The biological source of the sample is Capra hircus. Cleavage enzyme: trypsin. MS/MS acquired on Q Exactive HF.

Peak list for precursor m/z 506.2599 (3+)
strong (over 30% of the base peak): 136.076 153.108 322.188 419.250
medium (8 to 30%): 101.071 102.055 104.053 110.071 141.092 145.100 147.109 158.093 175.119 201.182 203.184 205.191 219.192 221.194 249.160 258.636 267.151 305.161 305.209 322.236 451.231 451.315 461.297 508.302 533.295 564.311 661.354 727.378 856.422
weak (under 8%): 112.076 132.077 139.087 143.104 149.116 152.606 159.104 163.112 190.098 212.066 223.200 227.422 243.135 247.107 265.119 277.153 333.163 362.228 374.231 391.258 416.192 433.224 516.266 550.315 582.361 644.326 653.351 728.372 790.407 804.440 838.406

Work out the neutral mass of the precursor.
1515.758 Da, calculated as (m/z − 1.00728) × 3.

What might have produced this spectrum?
[iTRAQ8plex]-NNQEYLEFR
Conf.: 0.99
Other possibilities: -

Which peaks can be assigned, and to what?
175.119 is y1, 322.188 is y2, 451.231 is y3, 564.311 is y4, 727.378 is y5, 856.422 is y6, 419.250 is b1, 533.295 is b2, 661.354 is b3, 790.407 is b4, 158.093 is y1-NH3, 305.161 is y2-NH3, 433.224 is y3-H2O, 838.406 is y6-H2O, 516.266 is b2-NH3, 644.326 is b3-NH3, 391.258 is a1, 101.071 is imm. Q, 102.055 is imm. E, 136.076 is imm. Y

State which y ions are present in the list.
y1, y2, y3, y4, y5 and y6.

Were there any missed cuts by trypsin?
Zero missed sites.